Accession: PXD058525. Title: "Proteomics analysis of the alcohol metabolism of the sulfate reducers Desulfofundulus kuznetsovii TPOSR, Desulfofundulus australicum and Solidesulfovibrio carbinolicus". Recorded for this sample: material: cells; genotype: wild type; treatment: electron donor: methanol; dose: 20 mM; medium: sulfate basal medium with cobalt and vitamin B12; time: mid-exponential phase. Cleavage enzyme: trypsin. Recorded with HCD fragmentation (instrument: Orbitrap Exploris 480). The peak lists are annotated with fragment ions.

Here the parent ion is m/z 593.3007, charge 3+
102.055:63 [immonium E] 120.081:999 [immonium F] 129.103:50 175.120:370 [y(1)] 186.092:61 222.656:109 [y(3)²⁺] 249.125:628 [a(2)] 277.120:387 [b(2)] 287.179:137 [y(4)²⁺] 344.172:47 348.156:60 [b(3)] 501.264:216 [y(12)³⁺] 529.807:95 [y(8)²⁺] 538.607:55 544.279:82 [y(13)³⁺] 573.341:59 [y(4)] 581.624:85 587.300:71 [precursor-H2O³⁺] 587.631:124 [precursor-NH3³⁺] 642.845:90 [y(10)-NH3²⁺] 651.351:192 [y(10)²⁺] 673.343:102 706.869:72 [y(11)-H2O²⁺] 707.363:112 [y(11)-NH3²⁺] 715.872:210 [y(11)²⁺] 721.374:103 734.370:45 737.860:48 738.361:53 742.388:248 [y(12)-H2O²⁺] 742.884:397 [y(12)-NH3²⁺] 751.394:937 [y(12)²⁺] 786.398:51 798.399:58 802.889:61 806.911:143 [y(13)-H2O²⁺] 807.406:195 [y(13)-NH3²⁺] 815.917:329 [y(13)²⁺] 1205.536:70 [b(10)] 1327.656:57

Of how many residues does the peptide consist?
It contains 14 residues.

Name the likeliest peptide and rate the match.
FEAENETRLDEIRR
Confidence: almost certain
Alternative assignments: n/a